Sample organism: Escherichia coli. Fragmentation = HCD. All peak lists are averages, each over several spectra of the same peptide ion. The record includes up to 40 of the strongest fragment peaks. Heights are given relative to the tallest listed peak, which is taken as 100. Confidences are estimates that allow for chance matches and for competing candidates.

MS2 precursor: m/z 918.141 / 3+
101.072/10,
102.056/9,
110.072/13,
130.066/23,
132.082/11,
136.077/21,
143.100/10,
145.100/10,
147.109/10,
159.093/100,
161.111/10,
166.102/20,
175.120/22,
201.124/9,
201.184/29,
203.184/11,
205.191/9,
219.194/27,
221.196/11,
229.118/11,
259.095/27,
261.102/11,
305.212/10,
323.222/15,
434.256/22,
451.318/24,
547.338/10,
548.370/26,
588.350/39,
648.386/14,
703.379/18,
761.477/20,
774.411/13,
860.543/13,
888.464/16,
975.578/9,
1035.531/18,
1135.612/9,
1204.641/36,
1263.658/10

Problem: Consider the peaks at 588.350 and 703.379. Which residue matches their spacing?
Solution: The residue mass of asparagine (N) with deamidation is 115.027, which matches the gap of 115.029.

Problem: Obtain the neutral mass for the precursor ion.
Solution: With 1.00728 as the proton mass, (m/z − 1.00728) × 3 = 2751.401 Da.

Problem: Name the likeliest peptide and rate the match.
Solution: [iTRAQ8plex]-ELTIVDNDWVEVFNAN[Deamidated]GALTAR (confidence 99%)

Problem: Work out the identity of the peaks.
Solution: 159.093 -> imm W; 588.350 -> y6; 1204.641 -> b8; 175.120 -> y1; 434.256 -> b1; 761.477 -> b4; 1035.531 -> y10; 703.379 -> y7; 888.464 -> y9; 648.386 -> b3; 860.543 -> b5; 774.411 -> y8; 229.118 -> internal VE; 305.212 -> intact tag; 547.338 -> b2; 1263.658 -> y12; 975.578 -> b6; 201.124 -> internal VE-CO; 102.056 -> imm E

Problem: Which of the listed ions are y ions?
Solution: y1, y6, y7, y8, y9, y10 and y12.

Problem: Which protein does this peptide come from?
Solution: Respiratory nitrate reductase 2 alpha chain (narZ, P19319), residues 1126 to 1147.